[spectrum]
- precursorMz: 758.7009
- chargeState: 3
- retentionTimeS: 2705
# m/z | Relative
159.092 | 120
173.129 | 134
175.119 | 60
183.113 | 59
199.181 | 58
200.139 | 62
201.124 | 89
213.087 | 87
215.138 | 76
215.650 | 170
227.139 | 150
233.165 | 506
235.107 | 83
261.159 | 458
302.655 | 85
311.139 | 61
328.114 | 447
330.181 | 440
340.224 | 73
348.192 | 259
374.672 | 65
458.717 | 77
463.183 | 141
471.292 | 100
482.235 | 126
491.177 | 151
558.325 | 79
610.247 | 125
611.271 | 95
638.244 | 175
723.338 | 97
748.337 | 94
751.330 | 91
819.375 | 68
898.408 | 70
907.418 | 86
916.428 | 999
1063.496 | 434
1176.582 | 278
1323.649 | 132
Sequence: IFSLPDDYFLFPAHEYSGR
Est. probability: 99%
Modified residues: none
Elemental formula: C109H148N24O30
Cleavages seen: 12 of 18
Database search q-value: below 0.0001
Neutral mass: 2273.081 Da
Residues whose order the peaks leave open: I1-F2, D6-Y8, H14-E15, Y16-G18
Explained peaks: 173.129 internal SL-CO; 175.119 y1; 183.113 internal SL-H2O; 201.124 internal SL; 213.087 internal PD; 233.165 a2; 235.107 internal FS; 261.159 b2; 311.139 internal YF; 328.114 internal PDD; 330.181 b3-H2O; 348.192 b3; 374.672 y6++; 458.717 y8++; 482.235 y4; 491.177 internal PDDY; 558.325 b5; 638.244 internal PDDYF; 748.337 y6; 751.330 internal PDDYFL; 819.375 y7; 898.408 y8-H2O; 907.418 y15++; 916.428 y8; 1063.496 y9; 1176.582 y10; 1323.649 y11

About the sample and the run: Sample source (organism): Echinococcus multilocularis. The study characterises the proteome of in vitro grown Echinococcus multilocularis metacestodes, comparing vesicle tissue, vesicle fluid and conditioned culture medium, plus vesicle fluid from infected mice, and uses targeted proteomics to follow uptake of HA-tagged antigen B subunits. Digested with trypsin. The spectra were recorded with HCD fragmentation.